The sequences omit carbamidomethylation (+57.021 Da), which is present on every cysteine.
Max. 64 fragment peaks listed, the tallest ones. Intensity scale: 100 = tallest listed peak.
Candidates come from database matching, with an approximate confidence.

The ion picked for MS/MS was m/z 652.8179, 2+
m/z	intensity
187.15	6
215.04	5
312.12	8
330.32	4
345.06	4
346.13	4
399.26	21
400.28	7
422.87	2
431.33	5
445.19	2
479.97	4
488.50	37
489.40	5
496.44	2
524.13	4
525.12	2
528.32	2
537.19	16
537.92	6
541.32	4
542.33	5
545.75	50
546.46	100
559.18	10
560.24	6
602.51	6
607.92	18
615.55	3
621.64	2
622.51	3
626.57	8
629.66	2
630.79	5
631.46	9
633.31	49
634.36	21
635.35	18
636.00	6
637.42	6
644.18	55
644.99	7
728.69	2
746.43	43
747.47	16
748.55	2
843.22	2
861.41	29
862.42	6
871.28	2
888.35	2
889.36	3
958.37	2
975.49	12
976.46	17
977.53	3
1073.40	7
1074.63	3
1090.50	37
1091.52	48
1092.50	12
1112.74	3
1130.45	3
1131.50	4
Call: TIDNDLSFSHR
Reliability: almost certain
Competing matches: none found
Mods: none
Monoisotopic mass: 1303.6157 Da
Mass error: +4.3 ppm
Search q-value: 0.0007
Species: Trypanosoma brucei
Neutral mass: 1303.621 Da
Assigned peaks:
187.15: a2+
215.04: b2+
312.12: b3-H2O+ or y2+
330.32: b3+
399.26: y3+
400.28: y3+ 13C
431.33: y7++
488.50: y8++
528.32: y4-H2O+
541.32: b5-H2O+
545.75: y9++
546.46: y4+
559.18: b5+
633.31: y5+
634.36: y5+ 13C
644.18: precursor-H2O++
746.43: y6+
747.47: y6+ 13C
861.41: y7+
862.42: y7+ 13C
888.35: b8-H2O+
889.36: b8-NH3+
958.37: y8-NH3+
975.49: y8+
976.46: b9-NH3+
977.53: b9-NH3+ 13C
1073.40: y9-NH3+
1090.50: y9+
1130.45: b10+

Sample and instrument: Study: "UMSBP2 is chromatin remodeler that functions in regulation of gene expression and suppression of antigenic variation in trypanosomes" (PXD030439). Sample: Trypanosoma brucei. Sample details: material: cell lysate; treatment: affinity pull-down with TbUMSBP2 bait; extract: high-salt eluate, SDS-PAGE gel band, tryptic digest. Protein digestion was performed with trypsin. Acquired on LTQ Orbitrap with CID. The fragment scans are low resolution (about ±0.5 m/z).